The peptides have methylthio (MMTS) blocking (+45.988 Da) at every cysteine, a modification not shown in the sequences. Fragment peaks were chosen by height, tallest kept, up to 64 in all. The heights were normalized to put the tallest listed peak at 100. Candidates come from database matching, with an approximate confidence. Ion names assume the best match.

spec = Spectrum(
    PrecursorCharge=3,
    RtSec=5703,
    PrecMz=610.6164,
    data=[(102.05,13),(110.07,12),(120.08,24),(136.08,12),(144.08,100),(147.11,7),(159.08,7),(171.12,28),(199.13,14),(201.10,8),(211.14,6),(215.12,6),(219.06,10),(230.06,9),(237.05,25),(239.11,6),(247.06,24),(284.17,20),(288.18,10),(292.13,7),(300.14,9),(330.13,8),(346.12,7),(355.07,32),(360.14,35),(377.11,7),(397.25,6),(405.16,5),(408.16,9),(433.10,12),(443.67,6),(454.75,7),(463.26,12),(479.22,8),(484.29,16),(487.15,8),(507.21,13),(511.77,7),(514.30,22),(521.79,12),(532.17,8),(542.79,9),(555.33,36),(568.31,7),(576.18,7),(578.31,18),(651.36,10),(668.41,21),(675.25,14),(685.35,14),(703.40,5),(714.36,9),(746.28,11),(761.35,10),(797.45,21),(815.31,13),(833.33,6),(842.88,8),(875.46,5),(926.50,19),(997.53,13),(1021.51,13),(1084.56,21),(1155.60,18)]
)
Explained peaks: 147.11 = y1; 284.17 = y2; 397.25 = y3; 199.13 = y3 2+; 484.29 = y4; 555.33 = y5; 668.41 = y6; 797.45 = y7; 926.50 = y8; 997.53 = y9; 1084.56 = y10; 542.79 = y10 2+; 1155.60 = y11; 578.31 = y11 2+; 685.35 = y13 2+; 346.12 = b2; 576.18 = b4; 675.25 = b5; 746.28 = b6; 454.75 = y8-H2O 2+; 815.31 = b7-H2O; 102.05 = imm(E); 110.07 = imm(H)
First choice: (fo)-WMDDVASAEEIASLHK (90%)
Formula: C79H120N20O28S
Calculated monoisotopic mass: 1828.8302 Da
Bonds covered: 14 of 15
From protein: F-BAR domain-containing protein (HPBE_LOCUS9834, A0A3P7ZEG5)
Protein positions: 338-353
Species: Heligmosomoides polygyrus
Residues the ladder does not order: W1-M2

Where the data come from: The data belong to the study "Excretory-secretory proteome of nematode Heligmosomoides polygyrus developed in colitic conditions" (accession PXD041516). The sample comes from Heligmosomoides polygyrus bakeri. Conditions of this sample: material: excretory-secretory products; time: L4 stage (6 days post infection). Digestion was done with trypsin. Instrument for these spectra: LTQ Orbitrap Elite.